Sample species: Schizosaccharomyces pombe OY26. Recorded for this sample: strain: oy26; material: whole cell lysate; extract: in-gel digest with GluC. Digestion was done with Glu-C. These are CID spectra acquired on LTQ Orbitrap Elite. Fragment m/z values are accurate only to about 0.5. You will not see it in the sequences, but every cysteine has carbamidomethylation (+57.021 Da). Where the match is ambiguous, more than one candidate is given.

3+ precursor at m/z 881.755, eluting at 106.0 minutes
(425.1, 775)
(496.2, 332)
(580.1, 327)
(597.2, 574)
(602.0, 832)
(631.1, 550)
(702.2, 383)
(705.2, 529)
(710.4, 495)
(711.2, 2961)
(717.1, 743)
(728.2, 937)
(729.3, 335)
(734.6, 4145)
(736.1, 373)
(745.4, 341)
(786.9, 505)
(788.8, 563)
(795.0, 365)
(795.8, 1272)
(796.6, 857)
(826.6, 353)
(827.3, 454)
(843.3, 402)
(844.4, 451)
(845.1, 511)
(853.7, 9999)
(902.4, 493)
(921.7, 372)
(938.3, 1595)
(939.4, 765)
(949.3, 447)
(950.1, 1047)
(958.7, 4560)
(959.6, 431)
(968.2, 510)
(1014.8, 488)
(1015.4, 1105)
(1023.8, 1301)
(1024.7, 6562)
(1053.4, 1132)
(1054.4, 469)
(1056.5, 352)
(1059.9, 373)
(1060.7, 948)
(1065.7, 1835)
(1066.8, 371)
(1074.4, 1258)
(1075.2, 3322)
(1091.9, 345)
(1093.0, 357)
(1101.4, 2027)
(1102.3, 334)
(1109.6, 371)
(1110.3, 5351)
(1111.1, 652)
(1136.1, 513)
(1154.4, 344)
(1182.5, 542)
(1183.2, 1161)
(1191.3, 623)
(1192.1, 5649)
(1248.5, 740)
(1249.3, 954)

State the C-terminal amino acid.
Glutamate (E).

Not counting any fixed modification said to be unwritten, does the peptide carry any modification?
Yes. Mods: acetylation on the N-terminus.

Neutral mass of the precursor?
By the relation M = (m/z − 1.00728) × 3, M is 2642.243 Da.

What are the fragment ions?
y3 425.1, y4 496.2, y5 597.2, b17+++ 602.0, y6-NH3 711.2, y6 728.2, y6 isotope 729.3, b14++ 745.4, b15++ 795.8, b7 843.3, b16++ 853.7, y8 938.3, b18++ 958.7, b19-NH3++ or b19-H2O++ 1015.4, b19++ 1023.8, y9 1053.4, y9 isotope 1054.4, b20-H2O++ 1065.7, b20++ 1074.4, b21-H2O++ or b21-NH3++ 1101.4, b21++ 1110.3, y10 1154.4, b23++ 1248.5

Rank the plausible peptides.
  [Acetyl]-ASSQKLWGGRFTGATDPLMTAYNE - confident

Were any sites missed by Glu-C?
No.